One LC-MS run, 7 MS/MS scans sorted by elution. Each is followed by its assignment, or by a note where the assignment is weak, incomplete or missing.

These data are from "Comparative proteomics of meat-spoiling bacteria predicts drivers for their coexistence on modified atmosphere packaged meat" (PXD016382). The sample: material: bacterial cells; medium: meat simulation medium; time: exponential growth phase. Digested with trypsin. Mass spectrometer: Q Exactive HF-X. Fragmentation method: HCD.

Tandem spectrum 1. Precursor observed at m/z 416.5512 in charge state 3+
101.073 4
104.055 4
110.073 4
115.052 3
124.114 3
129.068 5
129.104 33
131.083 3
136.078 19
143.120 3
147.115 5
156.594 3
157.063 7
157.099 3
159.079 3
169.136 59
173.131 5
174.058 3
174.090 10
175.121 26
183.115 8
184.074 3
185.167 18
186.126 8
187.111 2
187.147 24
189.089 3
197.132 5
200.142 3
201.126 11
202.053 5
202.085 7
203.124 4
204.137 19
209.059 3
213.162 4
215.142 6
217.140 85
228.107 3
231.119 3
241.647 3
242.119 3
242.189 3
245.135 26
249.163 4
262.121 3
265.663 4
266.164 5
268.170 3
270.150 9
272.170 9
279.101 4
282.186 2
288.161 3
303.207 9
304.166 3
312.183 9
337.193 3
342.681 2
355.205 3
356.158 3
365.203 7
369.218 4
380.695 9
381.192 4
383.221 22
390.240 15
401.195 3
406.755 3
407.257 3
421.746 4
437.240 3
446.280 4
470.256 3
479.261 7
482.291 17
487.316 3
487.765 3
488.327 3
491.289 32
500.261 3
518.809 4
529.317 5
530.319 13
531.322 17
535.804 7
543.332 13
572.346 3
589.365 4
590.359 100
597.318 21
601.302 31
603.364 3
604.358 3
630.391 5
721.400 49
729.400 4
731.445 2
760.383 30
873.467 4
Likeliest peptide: NSATIYDVAHR selected as M+1, probability 0.99
Identified fragments:
110.073 → imm. H
136.078 → imm. Y
156.594 → y2^2
174.090 → a2
175.121 → y1
184.074 → b2-H2O
202.085 → b2
241.647 → y4^2
312.183 → y2
356.158 → b4-H2O
380.695 → y6^2
383.221 → y3
437.240 → y7^2
482.291 → y4
487.765 → y8^2
597.318 → y5
760.383 → y6
873.467 → y7

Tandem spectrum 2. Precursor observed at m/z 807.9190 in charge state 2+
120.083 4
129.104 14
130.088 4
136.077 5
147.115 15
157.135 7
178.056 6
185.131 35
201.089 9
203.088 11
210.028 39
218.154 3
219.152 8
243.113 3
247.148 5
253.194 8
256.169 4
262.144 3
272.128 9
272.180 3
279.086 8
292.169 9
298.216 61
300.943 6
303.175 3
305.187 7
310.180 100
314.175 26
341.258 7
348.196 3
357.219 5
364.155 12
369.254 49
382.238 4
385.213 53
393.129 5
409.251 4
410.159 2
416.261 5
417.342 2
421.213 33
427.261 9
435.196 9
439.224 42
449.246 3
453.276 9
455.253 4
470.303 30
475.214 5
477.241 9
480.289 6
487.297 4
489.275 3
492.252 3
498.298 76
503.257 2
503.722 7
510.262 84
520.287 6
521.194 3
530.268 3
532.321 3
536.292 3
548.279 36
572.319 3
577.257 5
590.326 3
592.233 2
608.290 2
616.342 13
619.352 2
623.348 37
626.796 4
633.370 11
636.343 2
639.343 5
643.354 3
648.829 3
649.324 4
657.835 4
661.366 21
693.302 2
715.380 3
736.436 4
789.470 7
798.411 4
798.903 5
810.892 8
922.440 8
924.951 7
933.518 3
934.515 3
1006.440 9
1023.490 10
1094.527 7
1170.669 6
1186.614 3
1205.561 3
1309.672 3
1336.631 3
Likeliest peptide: none found

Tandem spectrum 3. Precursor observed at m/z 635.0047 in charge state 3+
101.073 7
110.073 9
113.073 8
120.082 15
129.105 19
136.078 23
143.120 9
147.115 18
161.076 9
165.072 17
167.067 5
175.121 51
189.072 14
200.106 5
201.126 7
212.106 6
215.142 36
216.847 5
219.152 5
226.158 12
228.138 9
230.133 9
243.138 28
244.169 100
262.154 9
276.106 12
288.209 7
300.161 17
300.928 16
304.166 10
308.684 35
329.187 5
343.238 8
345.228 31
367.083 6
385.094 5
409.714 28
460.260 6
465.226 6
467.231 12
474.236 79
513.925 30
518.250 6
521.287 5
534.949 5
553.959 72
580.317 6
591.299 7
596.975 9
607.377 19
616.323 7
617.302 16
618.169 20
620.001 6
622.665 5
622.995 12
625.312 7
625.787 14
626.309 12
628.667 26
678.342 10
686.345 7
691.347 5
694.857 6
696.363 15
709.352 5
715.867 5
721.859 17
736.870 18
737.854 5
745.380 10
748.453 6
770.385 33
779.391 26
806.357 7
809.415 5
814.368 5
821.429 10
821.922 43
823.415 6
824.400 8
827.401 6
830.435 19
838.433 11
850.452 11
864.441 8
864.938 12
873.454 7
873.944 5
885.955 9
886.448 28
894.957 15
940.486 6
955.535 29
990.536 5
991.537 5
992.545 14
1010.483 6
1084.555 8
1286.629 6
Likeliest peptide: IEGITGIRDESDRDGLR selected as M+1, probability 0.99
Identified fragments:
175.121 → y1
215.142 → a2
243.138 → b2
288.209 → y2
300.161 → b3
308.684 → y5^2
329.187 → internal-GITG
345.228 → y3
409.714 → y7^2
460.260 → y4
465.226 → y8-H2O^2
474.236 → y8^2
534.949 → y14^3
553.959 → y15^3
596.975 → y16^3
628.667 → prec-H2O^3
686.345 → y12-NH3^2
694.857 → y12^2
736.870 → y13-NH3^2
745.380 → y13^2
770.385 → b14-H2O^2
779.391 → b14^2
821.429 → y15-H2O^2
821.922 → y15-NH3^2
830.435 → y15^2
864.441 → b16^2
864.938 → b16^2+i
885.955 → y16-H2O^2
886.448 → y16-NH3^2
894.957 → y16^2
955.535 → b9
1286.629 → b12

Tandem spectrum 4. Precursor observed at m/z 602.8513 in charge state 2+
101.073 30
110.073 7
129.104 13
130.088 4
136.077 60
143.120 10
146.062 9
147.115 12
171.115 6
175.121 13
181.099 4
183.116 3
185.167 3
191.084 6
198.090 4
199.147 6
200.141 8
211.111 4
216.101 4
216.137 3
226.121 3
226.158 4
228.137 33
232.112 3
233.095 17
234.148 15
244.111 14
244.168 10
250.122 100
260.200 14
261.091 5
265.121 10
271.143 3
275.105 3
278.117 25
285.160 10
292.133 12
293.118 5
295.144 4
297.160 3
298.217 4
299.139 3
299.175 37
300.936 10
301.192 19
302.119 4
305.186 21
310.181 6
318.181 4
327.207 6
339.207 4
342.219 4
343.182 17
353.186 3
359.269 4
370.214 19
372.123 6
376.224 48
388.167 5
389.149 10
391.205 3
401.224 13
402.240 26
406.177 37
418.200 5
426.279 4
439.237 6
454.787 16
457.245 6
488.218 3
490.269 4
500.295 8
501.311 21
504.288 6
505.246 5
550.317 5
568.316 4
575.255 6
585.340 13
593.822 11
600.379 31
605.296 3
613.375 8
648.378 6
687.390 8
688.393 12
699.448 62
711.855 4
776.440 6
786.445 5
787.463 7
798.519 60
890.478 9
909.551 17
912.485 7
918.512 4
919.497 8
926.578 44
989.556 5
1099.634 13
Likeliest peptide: NYQVVVVTGPK selected as M+1, probability 0.99
Identified fragments:
101.073 → imm. Q
129.104 → y1-H2O
130.088 → y1-NH3
136.077 → imm. Y
147.115 → y1
199.147 → internal-VV
200.141 → internal-QV-CO
226.158 → y2-H2O
228.137 → internal-QV
244.168 → y2
250.122 → a2
261.091 → b2-NH3
278.117 → b2
292.133 → internal-YQ
298.217 → internal-VVV
301.192 → y3
327.207 → internal-QVV
388.167 → b3-H2O
389.149 → b3-NH3
391.205 → internal-YQV
402.240 → y4
406.177 → b3
426.279 → internal-QVVV
454.787 → y9-H2O^2
488.218 → b4-NH3
490.269 → internal-YQVV
501.311 → y5
505.246 → b4
600.379 → y6
699.448 → y7
798.519 → y8
909.551 → y9-NH3
926.578 → y9

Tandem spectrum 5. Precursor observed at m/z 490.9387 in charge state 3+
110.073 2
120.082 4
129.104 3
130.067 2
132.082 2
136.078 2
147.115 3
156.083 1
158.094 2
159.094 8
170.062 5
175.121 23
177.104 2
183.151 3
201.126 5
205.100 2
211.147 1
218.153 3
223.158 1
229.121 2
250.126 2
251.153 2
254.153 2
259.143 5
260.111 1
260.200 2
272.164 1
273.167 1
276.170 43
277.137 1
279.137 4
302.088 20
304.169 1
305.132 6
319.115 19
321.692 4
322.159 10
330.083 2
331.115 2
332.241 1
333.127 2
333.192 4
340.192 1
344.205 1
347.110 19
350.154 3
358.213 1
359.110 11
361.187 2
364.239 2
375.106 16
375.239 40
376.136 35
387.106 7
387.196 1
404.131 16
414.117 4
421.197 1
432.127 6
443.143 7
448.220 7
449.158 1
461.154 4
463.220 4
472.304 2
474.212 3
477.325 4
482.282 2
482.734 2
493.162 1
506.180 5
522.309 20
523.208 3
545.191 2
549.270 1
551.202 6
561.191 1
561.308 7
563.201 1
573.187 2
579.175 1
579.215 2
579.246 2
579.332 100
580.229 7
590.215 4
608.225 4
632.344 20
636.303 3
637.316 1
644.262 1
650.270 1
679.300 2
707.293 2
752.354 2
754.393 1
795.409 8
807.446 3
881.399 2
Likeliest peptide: HLIIIDGASTDGTR selected as M+2, probability 0.99
Identified fragments:
110.073 → imm. H
158.094 → y1-NH3
175.121 → y1
223.158 → a2
251.153 → b2
259.143 → y2-NH3
276.170 → y2
333.192 → y3
364.239 → b3
448.220 → y4
477.325 → b4
549.270 → y5
636.303 → y6

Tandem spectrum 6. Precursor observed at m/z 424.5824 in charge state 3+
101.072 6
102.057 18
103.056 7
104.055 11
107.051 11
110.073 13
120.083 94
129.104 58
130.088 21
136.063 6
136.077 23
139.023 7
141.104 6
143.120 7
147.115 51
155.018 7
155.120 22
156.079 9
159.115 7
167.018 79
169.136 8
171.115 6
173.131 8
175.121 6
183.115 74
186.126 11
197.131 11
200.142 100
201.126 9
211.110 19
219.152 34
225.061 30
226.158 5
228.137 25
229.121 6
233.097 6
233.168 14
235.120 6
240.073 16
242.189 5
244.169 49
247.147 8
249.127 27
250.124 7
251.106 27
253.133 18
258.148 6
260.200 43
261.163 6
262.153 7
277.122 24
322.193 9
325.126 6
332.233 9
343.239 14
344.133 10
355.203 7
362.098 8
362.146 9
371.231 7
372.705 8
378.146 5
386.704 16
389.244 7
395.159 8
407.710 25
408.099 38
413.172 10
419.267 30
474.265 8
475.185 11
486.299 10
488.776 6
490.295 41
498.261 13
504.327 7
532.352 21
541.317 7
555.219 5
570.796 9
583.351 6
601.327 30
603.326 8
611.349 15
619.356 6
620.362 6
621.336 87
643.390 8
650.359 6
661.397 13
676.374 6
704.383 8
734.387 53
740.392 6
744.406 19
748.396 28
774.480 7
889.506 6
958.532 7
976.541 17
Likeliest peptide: LT(-18.01)VSDLELSGKK, probability 0.40
Identified fragments:
102.057 → imm. E
129.104 → y1-H2O
130.088 → y1-NH3
147.115 → y1
169.136 → a2
197.131 → b2
322.193 → y6-H2O^2
332.233 → y3
419.267 → y4
488.776 → y9^2
498.261 → b5
532.352 → y5
583.351 → a6
611.349 → b6
643.390 → y6-H2O
661.397 → y6
740.392 → b7
774.480 → y7
889.506 → y8
958.532 → y9-H2O
976.541 → y9

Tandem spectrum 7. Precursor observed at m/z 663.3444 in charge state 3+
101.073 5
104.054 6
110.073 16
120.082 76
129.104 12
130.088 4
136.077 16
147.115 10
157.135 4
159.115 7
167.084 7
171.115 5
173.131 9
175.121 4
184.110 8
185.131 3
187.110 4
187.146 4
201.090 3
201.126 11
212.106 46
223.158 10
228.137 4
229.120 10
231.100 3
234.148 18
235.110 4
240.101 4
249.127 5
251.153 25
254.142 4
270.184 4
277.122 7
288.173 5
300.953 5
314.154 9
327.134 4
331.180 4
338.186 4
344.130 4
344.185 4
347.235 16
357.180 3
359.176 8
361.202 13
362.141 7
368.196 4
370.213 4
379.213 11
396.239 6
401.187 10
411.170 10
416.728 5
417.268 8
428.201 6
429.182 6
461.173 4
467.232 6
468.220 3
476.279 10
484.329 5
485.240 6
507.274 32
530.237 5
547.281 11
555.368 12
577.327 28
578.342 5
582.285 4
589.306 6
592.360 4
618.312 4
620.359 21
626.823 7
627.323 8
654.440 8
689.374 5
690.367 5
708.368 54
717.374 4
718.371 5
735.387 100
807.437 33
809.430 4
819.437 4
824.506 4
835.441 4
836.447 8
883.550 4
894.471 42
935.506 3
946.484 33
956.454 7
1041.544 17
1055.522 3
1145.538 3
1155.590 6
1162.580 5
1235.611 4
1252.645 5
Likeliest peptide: HLQQLDPNFSVMTELSK selected as M+1, probability 0.99
Identified fragments:
101.073 → imm. Q
104.054 → imm. M
110.073 → imm. H
120.082 → imm. F
129.104 → y1-H2O
130.088 → y1-NH3
147.115 → y1
159.115 → internal-SV-CO
173.131 → internal-LS-CO
184.110 → internal-PN-CO
187.110 → internal-SV
201.126 → internal-LS
212.106 → internal-PN
223.158 → a2
229.120 → internal-LD
231.100 → internal-TE
234.148 → y2
235.110 → internal-FS
251.153 → b2
254.142 → b4^2
327.134 → internal-DPN
344.130 → internal-MTE-H2O
344.185 → internal-TEL
347.235 → y3
357.180 → internal-QLD
359.176 → internal-PNF
361.202 → b3-H2O
362.141 → internal-MTE
368.196 → b6^2
370.213 → internal-LQQ
379.213 → b3
416.728 → b7^2
476.279 → y4
485.240 → internal-QQLD
507.274 → b4
547.281 → b9^2
577.327 → y5
582.285 → b10-NH3^2
592.360 → a5
618.312 → y11-NH3^2
620.359 → b5
626.823 → y11^2
627.323 → y11^2+i
708.368 → y6
717.374 → b6-H2O
718.371 → b6-H2O+i
735.387 → b6
807.437 → y7
894.471 → y8
946.484 → b8
1041.544 → y9
1155.590 → y10
1162.580 → b10-H2O
1235.611 → y11-NH3
1252.645 → y11